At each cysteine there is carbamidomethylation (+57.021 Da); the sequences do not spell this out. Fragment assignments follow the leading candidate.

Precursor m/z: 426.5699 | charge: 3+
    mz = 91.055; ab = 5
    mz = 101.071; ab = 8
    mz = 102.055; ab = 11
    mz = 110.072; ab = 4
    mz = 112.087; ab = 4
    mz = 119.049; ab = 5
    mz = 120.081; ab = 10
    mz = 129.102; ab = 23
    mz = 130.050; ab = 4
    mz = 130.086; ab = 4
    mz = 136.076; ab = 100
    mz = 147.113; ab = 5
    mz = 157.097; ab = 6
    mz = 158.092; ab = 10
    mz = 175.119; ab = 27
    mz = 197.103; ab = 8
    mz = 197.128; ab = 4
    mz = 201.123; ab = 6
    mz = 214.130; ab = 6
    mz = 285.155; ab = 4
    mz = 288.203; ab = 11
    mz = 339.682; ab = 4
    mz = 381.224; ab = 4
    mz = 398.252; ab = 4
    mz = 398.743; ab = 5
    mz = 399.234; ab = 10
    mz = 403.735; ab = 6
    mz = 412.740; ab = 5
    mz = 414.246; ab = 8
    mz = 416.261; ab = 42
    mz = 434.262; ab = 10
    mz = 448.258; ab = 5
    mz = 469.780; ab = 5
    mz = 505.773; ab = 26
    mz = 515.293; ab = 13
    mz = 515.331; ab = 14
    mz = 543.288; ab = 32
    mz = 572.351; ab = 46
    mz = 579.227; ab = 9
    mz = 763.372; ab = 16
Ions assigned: 175.119 -> y1 +R; 288.203 -> y2 +L; 416.261 -> y3 +Q; 515.331 -> y4 +V; 572.351 -> y5 +G; 214.130 -> b2 +GR; 414.246 -> b4 +LS; 543.288 -> b5 +E; 763.372 -> b7 +YG; 158.092 -> y1-NH3; 398.252 -> y3-H2O; 399.234 -> y3-NH3; 197.103 -> b2-NH3; 515.293 -> a5; 129.102 -> int. GV-CO; 157.097 -> int. GV; 201.123 -> int. LS; 285.155 -> int. GVQ; 101.071 -> imm. Q; 102.055 -> imm. E; 112.087 -> imm. R-NH3; 136.076 -> imm. Y
Rank 1: GRLSEYGVQLR
ID confidence: 99%
PTMs: none
Chemical formula: C55H92N18O17
Theoretical neutral mass: 1276.6888 Da
Error: -0.7 ppm
Share of listed intensity explained: 78%
Bonds covered: 8 of 10
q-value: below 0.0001
Organism: Aliivibrio salmonicida
Precursor neutral mass: 1276.688 Da

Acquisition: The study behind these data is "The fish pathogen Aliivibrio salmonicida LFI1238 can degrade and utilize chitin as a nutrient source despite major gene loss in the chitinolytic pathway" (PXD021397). The sample was obtained from Aliivibrio salmonicida LFI1238. Sample details: strain: LFI1238; medium: minimal medium with 1% beta-chitin as sole carbon source; time: mid-exponential phase. Proteolysis was carried out with trypsin. Fragmentation by HCD; spectra measured on Q Exactive.